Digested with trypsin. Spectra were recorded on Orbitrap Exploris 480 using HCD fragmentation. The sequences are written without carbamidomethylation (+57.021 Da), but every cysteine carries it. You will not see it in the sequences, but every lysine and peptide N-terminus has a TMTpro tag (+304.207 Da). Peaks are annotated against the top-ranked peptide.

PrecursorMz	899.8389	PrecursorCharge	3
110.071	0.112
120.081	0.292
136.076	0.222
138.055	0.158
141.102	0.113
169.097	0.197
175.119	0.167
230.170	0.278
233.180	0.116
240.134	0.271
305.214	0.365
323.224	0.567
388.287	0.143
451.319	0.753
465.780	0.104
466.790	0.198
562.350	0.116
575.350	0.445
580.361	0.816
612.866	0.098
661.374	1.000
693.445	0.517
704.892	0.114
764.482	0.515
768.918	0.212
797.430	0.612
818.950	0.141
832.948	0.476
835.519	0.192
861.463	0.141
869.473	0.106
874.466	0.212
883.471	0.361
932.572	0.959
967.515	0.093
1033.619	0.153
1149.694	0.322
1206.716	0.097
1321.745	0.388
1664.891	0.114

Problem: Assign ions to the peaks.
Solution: 661.374: b9++ | 932.572: y6 | 580.361: y2 | 451.319: y1 | 797.430: b12++ | 693.445: y3 | 764.482: y4 | 832.948: b13++ | 575.350: b7++ | 1321.745: b9 | 305.214: intact tag | 883.471: b14++ | 1149.694: b7 | 120.081: F immonium | 240.134: internal PAA | 768.918: b11++ | 874.466: b14-H2O++ | 466.790: y6++ | 169.097: internal PA | 835.519: y5 | 1033.619: y7 | 562.350: y2-H2O | 704.892: b10++ | 1664.891: b13 | 141.102: internal PA-CO | 1206.716: b8 | 967.515: b16++

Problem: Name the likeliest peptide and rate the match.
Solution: RLLLFSDGN[+0.9840]SQGATPAAIEK (99%)